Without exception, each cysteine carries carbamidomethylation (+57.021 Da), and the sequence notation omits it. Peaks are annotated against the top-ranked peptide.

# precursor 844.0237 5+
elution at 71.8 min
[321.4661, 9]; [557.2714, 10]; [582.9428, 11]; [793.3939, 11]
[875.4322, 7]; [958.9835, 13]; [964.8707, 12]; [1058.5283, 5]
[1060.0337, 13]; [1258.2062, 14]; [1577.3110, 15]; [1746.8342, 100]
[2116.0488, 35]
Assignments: [(1746.8342, "y15"), (582.9428, "y15(3+)"), (958.9835, "b17(2+)"), (2116.0488, "b19 +QA"), (1058.5283, "b19(2+)"), (557.2714, "b10-17(2+)")]
Possible sequences:
  AALNHLM[Oxidation]YSLASEEKEIQAIAVAPGVVDTEM[Oxidation]QNDIREK (confidence 60%)

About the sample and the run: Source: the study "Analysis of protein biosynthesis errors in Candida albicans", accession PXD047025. Origin (species): Candida albicans. Conditions of this sample: strain: T0; genotype: wild type; material: cells; medium: YPD; time: exponential phase (OD 1.0-1.5). Peptides were produced with trypsin as the protease. MS/MS acquired on Q Exactive.